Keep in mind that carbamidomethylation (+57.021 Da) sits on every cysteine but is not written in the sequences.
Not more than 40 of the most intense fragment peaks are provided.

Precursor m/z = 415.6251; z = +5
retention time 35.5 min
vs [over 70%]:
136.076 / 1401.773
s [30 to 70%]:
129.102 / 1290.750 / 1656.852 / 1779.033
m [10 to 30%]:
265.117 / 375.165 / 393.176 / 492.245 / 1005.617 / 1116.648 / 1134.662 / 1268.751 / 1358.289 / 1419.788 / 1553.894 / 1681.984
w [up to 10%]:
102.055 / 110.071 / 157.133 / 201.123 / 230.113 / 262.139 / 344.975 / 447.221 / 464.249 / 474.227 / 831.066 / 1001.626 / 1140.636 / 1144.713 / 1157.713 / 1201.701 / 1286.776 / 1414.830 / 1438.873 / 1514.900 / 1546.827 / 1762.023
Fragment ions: 262.139 is y(2); 1005.617 is y(8); 1134.662 is y(9); 1290.750 is y(11); 1419.788 is y(12); 230.113 is b(2); 393.176 is b(3); 492.245 is b(4); 1116.648 is y(9)-18; 1401.773 is y(12)-18; 375.165 is b(3)-18; 464.249 is a(4); 265.117 is internal TY; 102.055 is immonium E; 136.076 is immonium Y
Ranking:
#1 QTYVYEGVEAKRIFKKD [very high]
Precursor error: -0.2 ppm | Explained intensity: 55% | Protein match: Fatty acid-binding protein, intestinal (FABP2, P12104) | Location: 116-132 | Organism: Homo sapiens | Measured neutral mass: 2073.089 Da

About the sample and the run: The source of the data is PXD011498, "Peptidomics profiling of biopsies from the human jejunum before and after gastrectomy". This one is from Homo sapiens. Recorded for this sample: material: jejunum biopsy tissue; extract: peptides, guanidine HCl homogenate, acetonitrile precipitation, HLB solid phase extraction, reduced and alkylated. No protease digestion was performed before the peptides were measured. Analysis was carried out on Q Exactive.